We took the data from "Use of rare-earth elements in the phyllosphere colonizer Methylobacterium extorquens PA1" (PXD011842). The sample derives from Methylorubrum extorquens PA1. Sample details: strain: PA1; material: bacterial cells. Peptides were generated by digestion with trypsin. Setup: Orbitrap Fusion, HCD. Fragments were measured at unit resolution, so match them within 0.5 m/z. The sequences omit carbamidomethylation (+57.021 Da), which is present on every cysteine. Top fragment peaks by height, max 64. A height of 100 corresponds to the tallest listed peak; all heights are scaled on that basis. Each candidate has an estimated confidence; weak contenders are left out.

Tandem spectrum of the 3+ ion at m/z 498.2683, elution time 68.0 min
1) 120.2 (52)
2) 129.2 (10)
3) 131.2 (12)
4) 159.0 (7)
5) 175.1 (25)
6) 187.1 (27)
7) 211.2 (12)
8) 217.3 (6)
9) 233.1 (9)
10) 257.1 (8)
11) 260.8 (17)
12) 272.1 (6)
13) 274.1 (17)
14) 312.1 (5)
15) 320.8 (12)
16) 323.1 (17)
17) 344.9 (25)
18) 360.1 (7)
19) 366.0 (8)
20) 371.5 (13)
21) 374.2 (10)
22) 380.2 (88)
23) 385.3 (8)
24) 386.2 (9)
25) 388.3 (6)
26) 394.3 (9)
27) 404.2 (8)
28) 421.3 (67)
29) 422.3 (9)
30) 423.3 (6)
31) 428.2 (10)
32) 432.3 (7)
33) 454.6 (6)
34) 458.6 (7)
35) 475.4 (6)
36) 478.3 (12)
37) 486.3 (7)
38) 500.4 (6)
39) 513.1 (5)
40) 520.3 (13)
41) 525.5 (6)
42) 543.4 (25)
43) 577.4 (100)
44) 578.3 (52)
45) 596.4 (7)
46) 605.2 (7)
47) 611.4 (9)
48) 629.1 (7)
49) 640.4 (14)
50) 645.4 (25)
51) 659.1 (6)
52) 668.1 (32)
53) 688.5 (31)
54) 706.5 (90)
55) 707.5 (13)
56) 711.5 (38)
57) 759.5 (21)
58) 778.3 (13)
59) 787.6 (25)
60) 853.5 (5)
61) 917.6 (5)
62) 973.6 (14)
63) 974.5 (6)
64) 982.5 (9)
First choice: ASLRDPFEGVFVR (99%)
Modified residues: none; Elemental formula: C68H105N19O19; Matched intensity: 60%; Bonds covered: 12 of 12; Measured neutral mass: 1491.783 Da; Stretches of unproven order: none
Fragment ions: 175.1 is y1 +R, 274.1 is y2 +V, 421.3 is y3 +F, 211.2 is y3^2+, 520.3 is y4 +V, 260.8 is y4^2+, 577.4 is y5 +G, 706.5 is y6 +E, 853.5 is y7 +F, 611.4 is y10^2+ +RDP, 668.1 is y11^2+ +L, 711.5 is y12^2+ +S, 159.0 is b2 +AS, 428.2 is b4 +LR, 543.4 is b5 +D, 640.4 is b6 +P, 320.8 is b6^2+, 787.6 is b7 +F, 394.3 is b7^2+, 973.6 is b9 +EG, 404.2 is y3-NH3, 344.9 is y6-H2O^2+, 385.3 is b7-H2O^2+, 478.3 is b9-H2O^2+, 131.2 is a2, 120.2 is immonium F, 422.3 is y3 isotope, 707.5 is y6 isotope, 974.5 is b9 isotope